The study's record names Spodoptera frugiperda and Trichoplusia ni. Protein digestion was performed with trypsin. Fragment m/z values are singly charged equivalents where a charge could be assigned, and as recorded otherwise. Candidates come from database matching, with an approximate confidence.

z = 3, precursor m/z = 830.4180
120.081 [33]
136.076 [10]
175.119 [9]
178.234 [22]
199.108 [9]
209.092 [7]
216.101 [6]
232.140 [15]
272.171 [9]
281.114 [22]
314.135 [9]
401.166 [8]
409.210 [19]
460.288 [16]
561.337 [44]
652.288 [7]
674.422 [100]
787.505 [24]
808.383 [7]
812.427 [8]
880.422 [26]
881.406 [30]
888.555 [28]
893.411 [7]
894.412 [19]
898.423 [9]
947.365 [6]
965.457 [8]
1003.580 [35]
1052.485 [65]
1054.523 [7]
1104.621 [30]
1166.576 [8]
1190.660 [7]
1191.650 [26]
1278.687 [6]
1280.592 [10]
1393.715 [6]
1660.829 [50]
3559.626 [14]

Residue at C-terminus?
Residue: arginine (R).

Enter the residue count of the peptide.
It has 23 residues.

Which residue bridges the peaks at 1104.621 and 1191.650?
The spacing comes out at 87.029. That corresponds to serine (S), residue mass 87.032.

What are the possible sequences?
1. QPDINTQTPTDSSTDTIITSVVR, probability 0.99

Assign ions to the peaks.
- 175.119: y1
- 199.108: TP internal
- 209.092: b2-NH3
- 272.171: y5-H2O++
- 314.135: PTD internal
- 401.166: PTDS internal
- 460.288: y4
- 561.337: y5
- 652.288: b6-NH3
- 674.422: y6
- 787.505: y7
- 880.422: b8-H2O
- 881.406: b8-NH3
- 888.555: y8
- 898.423: b8
- 1003.580: y9
- 1104.621: y10
- 1191.650: y11
- 1278.687: y12
- 1280.592: b12-H2O
- 1393.715: y13

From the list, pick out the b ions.
b8.

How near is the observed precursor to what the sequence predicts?
Since the calculated m/z is 830.4170, the error works out to +1.2 ppm.